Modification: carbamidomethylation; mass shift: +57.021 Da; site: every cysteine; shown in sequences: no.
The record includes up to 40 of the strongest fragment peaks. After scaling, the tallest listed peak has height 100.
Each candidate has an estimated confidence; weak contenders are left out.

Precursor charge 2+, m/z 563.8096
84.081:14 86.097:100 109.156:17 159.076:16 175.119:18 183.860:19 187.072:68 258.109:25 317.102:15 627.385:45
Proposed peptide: DAAIEPLLER, strong, 90%
PTMs: none
Molecular formula: C49H83N13O17
Theoretical neutral mass: 1125.6030 Da
Mass error: +1.5 ppm
Cleavages seen: 4 of 9
Order taken from the database: D1-A2, I4-E5, P6-E9
Marked peaks:
84.081 14 ?
86.097 100 L/I immonium
109.156 17 ?
159.076 16 a2
175.119 18 y1
183.860 19 ?
187.072 68 b2
258.109 25 b3
317.102 15 ?
627.385 45 y5

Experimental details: Taxon: Microbacterium sp. LEw-1055. Sample details: strain: Viu22. Digestion protease: trypsin. Measured on Q Exactive HF.